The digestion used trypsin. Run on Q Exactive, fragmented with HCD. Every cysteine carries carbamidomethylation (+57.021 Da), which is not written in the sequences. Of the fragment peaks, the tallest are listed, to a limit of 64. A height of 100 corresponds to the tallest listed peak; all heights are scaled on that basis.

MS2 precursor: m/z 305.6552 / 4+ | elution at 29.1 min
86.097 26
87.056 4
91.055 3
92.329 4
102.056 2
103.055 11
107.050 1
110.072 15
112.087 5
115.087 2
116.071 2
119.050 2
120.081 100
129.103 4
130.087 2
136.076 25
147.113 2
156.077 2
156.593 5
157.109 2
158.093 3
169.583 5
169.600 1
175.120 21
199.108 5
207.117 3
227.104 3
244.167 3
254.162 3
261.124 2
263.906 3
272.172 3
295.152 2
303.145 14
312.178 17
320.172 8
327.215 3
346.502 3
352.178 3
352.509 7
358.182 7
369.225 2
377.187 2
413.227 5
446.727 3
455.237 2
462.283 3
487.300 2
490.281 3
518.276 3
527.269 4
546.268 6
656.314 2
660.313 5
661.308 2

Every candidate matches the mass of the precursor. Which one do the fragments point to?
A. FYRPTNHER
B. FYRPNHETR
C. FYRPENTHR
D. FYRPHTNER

Select C (FYRPENTHR).

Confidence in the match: 99%
Marked peaks: 87.056 Imm-N, 102.056 Imm-E, 110.072 Imm-H, 112.087 Imm-R-NH3, 120.081 Imm-F, 136.076 Imm-Y, 156.593 y2^2+, 157.109 y1-H2O, 158.093 y1-NH3, 175.120 y1, 199.108 int. PE-CO, 207.117 y3^2+, 227.104 int. PE, 254.162 int. RP, 295.152 y2-NH3, 312.178 y2, 320.172 int. YR, 358.182 y8^3+, 377.187 y6^2+, 413.227 y3, 446.727 y7-NH3^2+, 455.237 y7^2+, 527.269 y4, 546.268 int. YRPE, 656.314 y5